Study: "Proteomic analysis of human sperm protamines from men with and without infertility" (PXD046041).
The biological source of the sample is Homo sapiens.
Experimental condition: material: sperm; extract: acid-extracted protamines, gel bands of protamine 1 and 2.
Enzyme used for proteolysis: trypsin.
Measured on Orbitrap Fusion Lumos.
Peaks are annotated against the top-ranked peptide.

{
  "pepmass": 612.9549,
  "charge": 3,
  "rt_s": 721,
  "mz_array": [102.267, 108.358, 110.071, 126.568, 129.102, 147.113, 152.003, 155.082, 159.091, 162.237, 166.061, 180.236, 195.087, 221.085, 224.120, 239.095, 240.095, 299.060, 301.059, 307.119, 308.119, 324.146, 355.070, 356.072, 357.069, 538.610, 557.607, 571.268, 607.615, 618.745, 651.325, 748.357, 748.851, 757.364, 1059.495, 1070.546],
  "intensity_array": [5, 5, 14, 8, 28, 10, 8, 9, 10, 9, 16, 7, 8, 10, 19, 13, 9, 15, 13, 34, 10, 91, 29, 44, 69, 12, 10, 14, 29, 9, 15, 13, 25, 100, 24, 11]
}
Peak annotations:
mz,ion
147.113,y1 +K
1059.495,y9
651.325,y11++ +KN
757.364,y13++ +PD
324.146,b2 +WH
129.102,y1-H2O
748.357,y13-H2O++
748.851,y13-NH3++
110.071,Imm-H
159.091,Imm-W
Candidates, best first:
  WHPDKNPDNKEEAEK (prob. 0.90)
Modifications: none
Monoisotopic mass: 1835.8438 Da
Precursor mass error: -0.5 ppm
Share of listed intensity explained: 44%
Backbone bonds with an ion: 4 of 14
From protein: DnaJ homolog subfamily B member 8 (DNAJB8, Q8NHS0)
Location: 30-44
Order taken from the database: W1-H2, P3-D4, K5-N6, P7-E14